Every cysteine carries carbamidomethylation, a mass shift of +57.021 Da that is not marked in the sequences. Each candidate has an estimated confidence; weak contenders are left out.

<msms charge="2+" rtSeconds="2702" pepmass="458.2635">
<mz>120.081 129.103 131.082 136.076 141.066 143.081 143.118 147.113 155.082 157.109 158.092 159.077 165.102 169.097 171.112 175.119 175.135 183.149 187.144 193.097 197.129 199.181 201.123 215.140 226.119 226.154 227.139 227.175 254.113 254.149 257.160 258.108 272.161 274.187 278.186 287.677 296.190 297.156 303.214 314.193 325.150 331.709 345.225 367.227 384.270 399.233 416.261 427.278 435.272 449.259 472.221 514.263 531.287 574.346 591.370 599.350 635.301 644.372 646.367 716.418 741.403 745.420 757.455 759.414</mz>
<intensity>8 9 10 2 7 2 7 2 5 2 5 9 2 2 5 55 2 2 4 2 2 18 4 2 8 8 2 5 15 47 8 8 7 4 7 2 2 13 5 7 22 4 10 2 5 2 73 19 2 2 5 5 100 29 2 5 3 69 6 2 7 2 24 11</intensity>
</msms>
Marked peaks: 175.119 y1+, 274.187 y2+, 345.225 y3+, 416.261 y4+, 531.287 y5+, 644.372 y6+, 757.455 y7+, 159.077 b2+, 272.161 b3+, 157.109 y1-H2O+, 158.092 y1-NH3+, 257.160 y2-NH3+, 399.233 y4-NH3+, 514.263 y5-NH3+, 141.066 b2-H2O+, 254.149 b3-H2O+, 131.082 a2+, 449.259 p-H2O++, 143.081 int. AA, 143.118 int. AV-CO, 171.112 int. AV, 187.144 int. TL-CO, 197.129 int. TL-H2O, 199.181 int. LL-CO, 215.140 int. TL, 227.175 int. LL, 258.108 int. DAA
Leading candidate: GTLLDAAVR - 0.90 / SATAISIPR - 0.05
PTMs: none
Precursor mass error: -6.6 ppm
Explained intensity: 68%
Backbone bonds with an ion: 7 of 8

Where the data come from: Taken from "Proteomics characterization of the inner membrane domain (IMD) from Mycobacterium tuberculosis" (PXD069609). The analysed material came from Mycobacterium tuberculosis TBR27. Sample details: material: inner membrane domain fraction; medium: Middlebrook 7H9 with OADC. Protease: trypsin. MS instrument: Q Exactive.